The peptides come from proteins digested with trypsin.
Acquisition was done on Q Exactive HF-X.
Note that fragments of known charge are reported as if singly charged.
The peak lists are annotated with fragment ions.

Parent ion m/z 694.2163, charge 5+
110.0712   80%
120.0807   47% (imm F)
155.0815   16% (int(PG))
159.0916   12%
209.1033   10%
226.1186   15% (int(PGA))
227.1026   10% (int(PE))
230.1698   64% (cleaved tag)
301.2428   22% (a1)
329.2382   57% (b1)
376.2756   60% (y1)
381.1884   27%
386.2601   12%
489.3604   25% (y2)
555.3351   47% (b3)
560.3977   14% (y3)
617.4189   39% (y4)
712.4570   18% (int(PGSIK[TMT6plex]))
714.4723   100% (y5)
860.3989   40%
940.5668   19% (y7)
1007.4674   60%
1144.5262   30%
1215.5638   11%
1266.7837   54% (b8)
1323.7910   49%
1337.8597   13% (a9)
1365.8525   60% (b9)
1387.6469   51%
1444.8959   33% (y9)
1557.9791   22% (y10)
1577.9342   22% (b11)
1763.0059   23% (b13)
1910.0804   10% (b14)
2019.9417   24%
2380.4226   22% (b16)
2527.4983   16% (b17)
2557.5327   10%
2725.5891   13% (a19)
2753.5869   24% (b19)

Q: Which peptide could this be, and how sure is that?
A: [TMT6plex]-VPEPGSIK[TMT6plex]VPDQGFIK[TMT6plex]FPEPGAIK[TMT6plex] (very high, 99%)

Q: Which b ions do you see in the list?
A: b1, b3, b8, b9, b11, b13, b14, b16, b17 and b19.

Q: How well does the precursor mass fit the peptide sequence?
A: Expected m/z 694.2155; deviation +1.2 ppm.

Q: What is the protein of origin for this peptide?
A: Small proline-rich protein 3 (SPRR3, Q9UBC9), residues 109 to 132.

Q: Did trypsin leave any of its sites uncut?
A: The peptide has 2, after K8 and K16.